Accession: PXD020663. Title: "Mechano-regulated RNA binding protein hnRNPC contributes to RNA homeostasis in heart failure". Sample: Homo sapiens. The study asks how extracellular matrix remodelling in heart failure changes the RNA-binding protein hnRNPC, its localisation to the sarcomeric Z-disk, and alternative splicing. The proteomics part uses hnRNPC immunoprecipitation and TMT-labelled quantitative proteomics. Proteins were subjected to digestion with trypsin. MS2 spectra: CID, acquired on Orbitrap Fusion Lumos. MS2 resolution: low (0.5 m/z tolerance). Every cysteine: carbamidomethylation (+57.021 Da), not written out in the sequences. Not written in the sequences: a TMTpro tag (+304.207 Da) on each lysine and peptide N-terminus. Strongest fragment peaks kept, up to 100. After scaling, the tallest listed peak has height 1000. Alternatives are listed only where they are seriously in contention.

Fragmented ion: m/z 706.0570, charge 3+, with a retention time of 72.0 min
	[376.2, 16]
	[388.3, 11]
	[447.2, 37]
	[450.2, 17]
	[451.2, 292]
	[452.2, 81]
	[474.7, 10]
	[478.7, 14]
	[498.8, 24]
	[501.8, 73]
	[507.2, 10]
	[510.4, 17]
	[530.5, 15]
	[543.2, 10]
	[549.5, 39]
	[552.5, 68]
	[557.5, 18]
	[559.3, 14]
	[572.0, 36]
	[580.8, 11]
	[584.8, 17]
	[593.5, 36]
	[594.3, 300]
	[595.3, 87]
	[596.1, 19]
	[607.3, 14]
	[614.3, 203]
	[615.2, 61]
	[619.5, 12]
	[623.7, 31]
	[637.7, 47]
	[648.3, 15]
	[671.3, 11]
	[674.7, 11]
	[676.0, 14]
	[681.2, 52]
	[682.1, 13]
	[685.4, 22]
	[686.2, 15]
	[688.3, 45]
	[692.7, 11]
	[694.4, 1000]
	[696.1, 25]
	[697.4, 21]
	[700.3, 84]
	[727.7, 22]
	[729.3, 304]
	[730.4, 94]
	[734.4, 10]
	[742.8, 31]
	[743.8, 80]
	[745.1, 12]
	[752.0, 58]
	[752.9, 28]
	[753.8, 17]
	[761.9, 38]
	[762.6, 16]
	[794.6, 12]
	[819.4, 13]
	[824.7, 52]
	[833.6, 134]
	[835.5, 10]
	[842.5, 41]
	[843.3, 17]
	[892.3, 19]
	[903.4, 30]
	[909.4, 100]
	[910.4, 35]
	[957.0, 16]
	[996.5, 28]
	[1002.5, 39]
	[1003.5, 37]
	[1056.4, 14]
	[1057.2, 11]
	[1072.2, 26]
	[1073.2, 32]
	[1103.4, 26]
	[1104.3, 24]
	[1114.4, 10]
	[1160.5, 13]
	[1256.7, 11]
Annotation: 451.2 is y1+, 614.3 is y2+, 729.3 is y3+, 842.5 is y4+, 761.9 is y11++, 447.2 is b2+, 594.3 is b3+, 903.4 is b6+, 1002.5 is b7+, 501.8 is b7++, 552.5 is b8++, 637.7 is b10++, 694.4 is b11++, 752.0 is b12++, 833.6 is b13++, 996.5 is y6-NH3+, 685.4 is b11-H2O++, 742.8 is b12-H2O++, 700.3 is parent-H2O+++, 452.2 is y1+ 13C, 595.3 is b3+ 13C, 615.2 is y2+ 13C, 730.4 is y3+ 13C, 843.3 is y4+ 13C
Proposed peptide: AAFPPDVTGNLDYK (confidence 99%)
Molecular formula: C85[13C]14H152N18[15N]4O28; Monoisotopic mass: 2115.1498 Da; Share of listed intensity explained: 71%; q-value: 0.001; Organism: Homo sapiens; Measured neutral mass: 2115.149 Da; Cleavage: one end was not made by the enzyme